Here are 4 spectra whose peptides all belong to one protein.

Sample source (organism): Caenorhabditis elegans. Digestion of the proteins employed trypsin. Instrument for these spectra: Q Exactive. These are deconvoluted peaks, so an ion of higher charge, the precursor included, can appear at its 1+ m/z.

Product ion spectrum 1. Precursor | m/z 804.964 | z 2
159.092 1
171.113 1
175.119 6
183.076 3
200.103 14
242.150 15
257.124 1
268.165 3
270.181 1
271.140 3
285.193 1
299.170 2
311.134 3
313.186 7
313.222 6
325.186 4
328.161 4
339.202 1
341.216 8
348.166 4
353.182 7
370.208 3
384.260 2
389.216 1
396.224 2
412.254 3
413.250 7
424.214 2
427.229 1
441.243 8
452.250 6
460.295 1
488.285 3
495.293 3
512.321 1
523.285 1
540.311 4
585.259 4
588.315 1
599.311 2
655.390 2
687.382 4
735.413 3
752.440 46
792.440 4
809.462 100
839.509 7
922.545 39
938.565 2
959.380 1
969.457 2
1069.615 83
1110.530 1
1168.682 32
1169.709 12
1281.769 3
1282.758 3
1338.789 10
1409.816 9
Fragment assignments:
* 175.119 = y1
* 655.390 = y6
* 752.440 = y7
* 809.462 = y8
* 922.545 = y9
* 1069.615 = y10
* 1168.682 = y11
* 1281.769 = y12
* 1338.789 = y13
* 1409.816 = y14
* 200.103 = b2
* 271.140 = b3
* 328.161 = b4
* 441.243 = b5
* 540.311 = b6
* 687.382 = b7
* 735.413 = y7-NH3
* 792.440 = y8-NH3
* 183.076 = b2-NH3
* 311.134 = b4-NH3
* 424.214 = b5-NH3
* 523.285 = b6-NH3
* 413.250 = a5
* 512.321 = a6
* 171.113 = int. GL
* 242.150 = int. AGL
* 257.124 = int. QAG
* 268.165 = int. IGP
* 270.181 = int. GLV
* 313.186 = int. QAI
* 341.216 = int. AGLV
* 370.208 = int. QAGL
Potential peptides:
1. AQAGLVFIGPPAQAIR, 0.99

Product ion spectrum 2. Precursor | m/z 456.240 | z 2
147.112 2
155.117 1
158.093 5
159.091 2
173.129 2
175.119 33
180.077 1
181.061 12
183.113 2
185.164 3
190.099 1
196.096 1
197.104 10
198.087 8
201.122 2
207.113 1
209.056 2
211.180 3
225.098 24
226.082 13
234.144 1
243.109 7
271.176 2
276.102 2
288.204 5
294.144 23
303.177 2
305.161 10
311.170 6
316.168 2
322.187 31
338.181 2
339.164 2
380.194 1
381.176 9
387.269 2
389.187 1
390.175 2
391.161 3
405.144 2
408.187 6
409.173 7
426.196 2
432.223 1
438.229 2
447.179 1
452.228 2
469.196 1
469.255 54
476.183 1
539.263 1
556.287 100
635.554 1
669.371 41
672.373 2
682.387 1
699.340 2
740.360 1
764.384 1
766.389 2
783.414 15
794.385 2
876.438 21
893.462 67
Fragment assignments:
* 175.119 = y1
* 322.187 = y2
* 469.255 = y3
* 556.287 = y4
* 669.371 = y5
* 783.414 = y6
* 243.109 = b2
* 158.093 = y1-NH3
* 305.161 = y2-NH3
* 452.228 = y3-NH3
* 539.263 = y4-NH3
* 766.389 = y6-NH3
* 225.098 = b2-H2O
* 226.082 = b2-NH3
* 338.181 = b3-H2O
* 339.164 = b3-NH3
* 426.196 = b4-NH3
* 173.129 = int. LS-CO
* 183.113 = int. LS-H2O
* 201.122 = int. LS
Potential peptides:
1. QNLSFFR, 0.99

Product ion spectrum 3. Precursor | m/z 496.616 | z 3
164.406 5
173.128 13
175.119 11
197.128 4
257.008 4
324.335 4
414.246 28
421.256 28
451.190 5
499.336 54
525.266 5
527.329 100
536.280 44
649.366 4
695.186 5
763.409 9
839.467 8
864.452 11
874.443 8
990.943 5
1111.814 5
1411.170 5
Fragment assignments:
* 175.119 = y1
* 421.256 = y3
* 536.280 = y4
* 649.366 = y5
* 763.409 = y6
* 864.452 = y7
* 414.246 = b4
* 527.329 = b5
* 839.467 = b8
* 499.336 = a5
Potential peptides:
1. RISGLPTNIDFVR, 0.99

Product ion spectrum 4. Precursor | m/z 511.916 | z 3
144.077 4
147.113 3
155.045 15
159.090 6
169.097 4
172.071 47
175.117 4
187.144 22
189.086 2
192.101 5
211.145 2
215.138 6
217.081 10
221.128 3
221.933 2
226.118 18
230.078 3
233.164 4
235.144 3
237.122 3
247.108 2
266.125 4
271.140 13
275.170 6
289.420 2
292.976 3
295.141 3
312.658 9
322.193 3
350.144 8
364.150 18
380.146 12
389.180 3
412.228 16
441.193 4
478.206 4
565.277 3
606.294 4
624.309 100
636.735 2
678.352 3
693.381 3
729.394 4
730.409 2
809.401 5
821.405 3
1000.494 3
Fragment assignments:
* 147.113 = y1
* 275.170 = y2
* 412.228 = y3
* 624.309 = y5
* 312.658 = y5++
* 172.071 = b2
* 271.140 = b3
* 606.294 = y5-H2O
* 155.045 = b2-NH3
* 144.077 = a2
* 189.086 = int. TD-CO
* 211.145 = int. IP
* 217.081 = int. TD
* 266.125 = int. HQ
* 350.144 = int. PDH
* 364.150 = int. TDF
* 380.146 = int. YTD
* 478.206 = int. PDHQ
Potential peptides:
1. GNVYTDFIPDHQK, 0.99

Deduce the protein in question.
Methylcrotonoyl-CoA carboxylase subunit alpha, mitochondrial (mccc-1, O45430).

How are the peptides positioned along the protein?
AQAGLVFIGPPAQAIR (113-128), RISGLPTNIDFVR (427-439), GNVYTDFIPDHQK (450-462), QNLSFFR (496-502).

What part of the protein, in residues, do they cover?
Together they cover 49 out of 671 residues (7%).